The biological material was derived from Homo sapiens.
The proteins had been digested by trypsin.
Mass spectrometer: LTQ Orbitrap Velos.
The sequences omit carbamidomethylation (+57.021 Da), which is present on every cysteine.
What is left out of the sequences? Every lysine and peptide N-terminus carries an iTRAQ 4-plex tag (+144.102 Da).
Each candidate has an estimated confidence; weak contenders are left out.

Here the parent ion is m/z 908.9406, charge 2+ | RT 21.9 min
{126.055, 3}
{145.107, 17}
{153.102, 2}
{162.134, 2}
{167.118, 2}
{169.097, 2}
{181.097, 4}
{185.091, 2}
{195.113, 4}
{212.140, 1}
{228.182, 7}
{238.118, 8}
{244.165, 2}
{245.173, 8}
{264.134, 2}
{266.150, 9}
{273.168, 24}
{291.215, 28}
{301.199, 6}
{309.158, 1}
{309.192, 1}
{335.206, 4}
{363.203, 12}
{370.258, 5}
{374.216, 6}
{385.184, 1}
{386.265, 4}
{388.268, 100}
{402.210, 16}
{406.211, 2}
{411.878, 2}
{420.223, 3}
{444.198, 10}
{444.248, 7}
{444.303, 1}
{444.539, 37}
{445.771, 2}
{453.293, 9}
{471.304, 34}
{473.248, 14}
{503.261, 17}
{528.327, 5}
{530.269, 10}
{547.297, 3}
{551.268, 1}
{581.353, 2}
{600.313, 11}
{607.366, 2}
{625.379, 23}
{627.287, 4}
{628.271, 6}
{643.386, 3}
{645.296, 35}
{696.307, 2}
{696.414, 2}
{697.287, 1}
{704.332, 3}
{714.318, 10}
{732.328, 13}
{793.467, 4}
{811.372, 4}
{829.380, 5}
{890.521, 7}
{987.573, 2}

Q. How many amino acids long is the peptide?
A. Length: 15 residues.

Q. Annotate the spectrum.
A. internal-PP-CO (167.118) | internal-PA (169.097) | internal-SP (185.091) | internal-PP (195.113) | a1+ (245.173) | internal-PPA (266.150) | b1+ (273.168) | y1+ (291.215) | internal-PPPA (363.203) | y2-H2O+ (370.258) | a2+ (374.216) | b2-NH3+ (385.184) | y2+ (388.268) | b2+ (402.210) | internal-PPAPG (420.223) | y3-H3PO4+ (471.304) | b3+ (473.248) | y4-H3PO4+ (528.327) | b4+ (530.269) | y3-H2O+ (551.268) | y5-H3PO4+ (625.379) | b5-H2O+ (627.287) | b5-NH3+ (628.271) | b5+ (645.296) | y6-H3PO4+ (696.414) | a6+ (704.332) | b6-H2O+ (714.318) | b6+ (732.328) | y7-H3PO4+ (793.467) | b7-H2O+ (811.372) | b7+ (829.380) | y8-H3PO4+ (890.521) | y9-H3PO4+ (987.573)

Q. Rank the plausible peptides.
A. QEAGDSPPPAPGT[+79.9663]PK
Posterior probability: 99%

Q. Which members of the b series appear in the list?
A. b1, b2, b3, b4, b5, b6 and b7.

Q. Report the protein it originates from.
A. Transcription initiation factor TFIID subunit 6 (TAF6, P49848), residues 648 to 662.

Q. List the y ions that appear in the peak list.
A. y1 and y2.

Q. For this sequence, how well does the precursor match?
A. Calc. m/z 908.9397, error +1.0 ppm.